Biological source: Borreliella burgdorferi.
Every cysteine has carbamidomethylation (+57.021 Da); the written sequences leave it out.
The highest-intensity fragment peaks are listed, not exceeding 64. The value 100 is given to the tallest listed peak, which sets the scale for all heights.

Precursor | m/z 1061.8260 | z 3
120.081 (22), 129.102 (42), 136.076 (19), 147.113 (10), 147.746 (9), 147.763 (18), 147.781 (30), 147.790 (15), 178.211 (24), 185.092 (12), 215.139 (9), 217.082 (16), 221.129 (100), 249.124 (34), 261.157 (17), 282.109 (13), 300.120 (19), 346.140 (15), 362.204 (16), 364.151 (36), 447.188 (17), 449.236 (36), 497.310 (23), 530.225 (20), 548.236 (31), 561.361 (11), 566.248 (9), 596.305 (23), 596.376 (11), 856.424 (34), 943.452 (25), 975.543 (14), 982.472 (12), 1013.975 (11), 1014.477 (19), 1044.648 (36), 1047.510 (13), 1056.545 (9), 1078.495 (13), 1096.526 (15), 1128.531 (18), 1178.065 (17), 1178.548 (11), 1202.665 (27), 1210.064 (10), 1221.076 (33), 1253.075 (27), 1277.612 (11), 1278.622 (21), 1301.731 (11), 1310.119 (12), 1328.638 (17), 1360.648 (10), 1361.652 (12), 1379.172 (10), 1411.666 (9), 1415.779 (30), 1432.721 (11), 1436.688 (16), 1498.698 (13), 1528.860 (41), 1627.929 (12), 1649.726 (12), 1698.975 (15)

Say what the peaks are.
- immonium F, 120.08
- y1-H2O+, 129.10
- immonium Y, 136.08
- y1+, 147.11
- internal-SP, 185.09
- internal-TI, 215.14
- internal-DT, 217.08
- a2+, 221.13
- b2+, 249.12
- y2+, 261.16
- b3-H2O+, 346.14
- y3+, 362.20
- b3+, 364.15
- b4-H2O+, 447.19
- y4+, 449.24
- b5-H2O+, 548.24
- b5+, 566.25
- y5+, 596.31
- y7+, 856.42
- y8+, 943.45
- y17++, 1013.98
- y17++ isotope, 1014.48
- y9+, 1056.55
- y18++, 1078.50
- y21-CH4SO++, 1221.08
- y21++, 1253.08
- y12+, 1432.72

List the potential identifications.
TFDTTISYVEGM(+15.99)QFDRGYLSPYFSTNK
Posterior probability: 0.99
Alternatives: none close

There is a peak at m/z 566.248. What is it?
The peak at m/z 566.248 is the ion b5+, which here means the first 5 residues (TFDTT), charge 1+.

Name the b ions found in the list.
b2, b3 and b5.

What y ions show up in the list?
y1, y2, y3, y4, y5, y7, y8, y9, y12, y17, y18 and y21.

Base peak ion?
At m/z 221.129: a2+, corresponding to the first 2 residues (TF), charge 1+, minus CO.